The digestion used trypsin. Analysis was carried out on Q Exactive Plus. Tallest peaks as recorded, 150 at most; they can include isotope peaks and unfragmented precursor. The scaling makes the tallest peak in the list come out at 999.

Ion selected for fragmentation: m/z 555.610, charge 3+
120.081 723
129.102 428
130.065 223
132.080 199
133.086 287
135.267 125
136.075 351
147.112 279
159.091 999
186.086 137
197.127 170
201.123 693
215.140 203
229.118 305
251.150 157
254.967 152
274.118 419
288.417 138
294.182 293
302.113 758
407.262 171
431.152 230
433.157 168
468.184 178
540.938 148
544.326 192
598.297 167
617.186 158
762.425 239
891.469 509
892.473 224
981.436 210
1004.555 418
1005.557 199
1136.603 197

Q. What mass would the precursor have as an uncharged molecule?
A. Mass (neutral) 1663.808 Da, computed as (m/z − 1.00728) × 3.

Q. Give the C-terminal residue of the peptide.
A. K, that is, lysine.

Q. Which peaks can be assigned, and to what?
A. 147.11 (y1 +K); 294.18 (y2 +F); 407.26 (y3 +L); 544.33 (y4 +H); 762.43 (y6 +FA); 891.47 (y7 +E); 1004.56 (y8 +I); 229.12 (b2 +VE); 129.10 (y1-H2O); 201.12 (a2); 251.15 (internal HL); 274.12 (internal DW-CO); 302.11 (internal DW); 431.15 (internal EDW); 120.08 (immonium F); 159.09 (immonium W); 892.47 (y7 isotope); 1005.56 (y8 isotope)

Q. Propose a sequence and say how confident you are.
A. VEDWMIEFAHLFK - 0.99

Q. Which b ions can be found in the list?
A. b2.

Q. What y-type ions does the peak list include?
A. y1, y2, y3, y4, y6, y7 and y8.